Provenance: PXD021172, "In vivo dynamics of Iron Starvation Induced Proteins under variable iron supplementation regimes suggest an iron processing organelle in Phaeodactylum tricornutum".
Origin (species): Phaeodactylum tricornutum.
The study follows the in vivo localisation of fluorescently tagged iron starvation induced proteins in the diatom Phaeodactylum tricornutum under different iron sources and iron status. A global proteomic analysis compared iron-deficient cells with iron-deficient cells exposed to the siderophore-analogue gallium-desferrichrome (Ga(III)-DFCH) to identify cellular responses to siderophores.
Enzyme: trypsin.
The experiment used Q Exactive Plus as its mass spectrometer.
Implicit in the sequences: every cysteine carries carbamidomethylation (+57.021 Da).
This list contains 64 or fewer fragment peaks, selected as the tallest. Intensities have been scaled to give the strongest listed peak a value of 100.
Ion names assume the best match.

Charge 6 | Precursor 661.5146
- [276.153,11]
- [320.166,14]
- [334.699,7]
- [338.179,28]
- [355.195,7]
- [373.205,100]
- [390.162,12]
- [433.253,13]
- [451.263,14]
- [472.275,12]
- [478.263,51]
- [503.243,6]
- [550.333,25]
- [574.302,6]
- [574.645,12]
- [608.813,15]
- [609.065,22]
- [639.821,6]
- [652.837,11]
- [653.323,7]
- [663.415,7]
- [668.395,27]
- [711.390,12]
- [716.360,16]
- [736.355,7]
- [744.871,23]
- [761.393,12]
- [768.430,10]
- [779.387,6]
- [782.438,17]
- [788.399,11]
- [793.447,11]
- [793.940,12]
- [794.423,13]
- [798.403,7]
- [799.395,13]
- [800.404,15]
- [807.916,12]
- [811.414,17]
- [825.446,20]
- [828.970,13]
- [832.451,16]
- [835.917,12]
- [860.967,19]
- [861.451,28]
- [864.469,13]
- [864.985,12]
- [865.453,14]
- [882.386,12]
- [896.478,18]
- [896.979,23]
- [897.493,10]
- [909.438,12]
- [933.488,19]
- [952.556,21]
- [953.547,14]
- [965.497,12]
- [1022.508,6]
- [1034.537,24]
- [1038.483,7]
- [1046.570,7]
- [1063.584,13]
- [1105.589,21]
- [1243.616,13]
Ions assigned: nothing assigned
Top hit: unidentified